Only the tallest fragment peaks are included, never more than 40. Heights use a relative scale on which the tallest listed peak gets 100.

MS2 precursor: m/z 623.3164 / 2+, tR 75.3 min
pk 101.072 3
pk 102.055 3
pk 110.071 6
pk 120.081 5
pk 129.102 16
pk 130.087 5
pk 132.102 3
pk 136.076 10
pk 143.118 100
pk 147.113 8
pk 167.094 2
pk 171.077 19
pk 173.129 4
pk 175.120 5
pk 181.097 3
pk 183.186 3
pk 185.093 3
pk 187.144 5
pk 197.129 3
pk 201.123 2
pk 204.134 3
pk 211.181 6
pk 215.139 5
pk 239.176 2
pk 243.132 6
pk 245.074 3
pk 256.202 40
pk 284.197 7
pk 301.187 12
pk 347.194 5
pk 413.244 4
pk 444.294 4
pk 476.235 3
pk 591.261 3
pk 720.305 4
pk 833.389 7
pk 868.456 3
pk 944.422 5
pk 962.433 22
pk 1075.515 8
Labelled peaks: 147.113 y1+; 347.194 y3+; 476.235 y4+; 591.261 y5+; 720.305 y6+; 833.389 y7+; 962.433 y8+; 1075.515 y9+; 284.197 b2+; 413.244 b3+; 129.102 y1-H2O+; 130.087 y1-NH3+; 944.422 y8-H2O+; 143.118 a1+; 256.202 a2+; 215.139 internal-IE-CO; 243.132 internal-IE; 102.055 E immonium
Match: (+57.02)-IIEIEDEAEK (confidence 85%)
Modified residues: carbamidomethylation on the N-terminus
Molecular formula: C53H88N12O22
Error: +3.7 ppm
Intensity explained: 70%
Organism: Homo sapiens
Residues the ladder does not order: A8-E9

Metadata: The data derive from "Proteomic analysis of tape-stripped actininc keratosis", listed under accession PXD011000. The material is from Homo sapiens. Conditions of this sample: material: skin stratum corneum (tape strip); clinical group: actinic keratosis lesion. Peptides were generated by digestion with trypsin. Note that the data were acquired on Q Exactive with HCD fragmentation.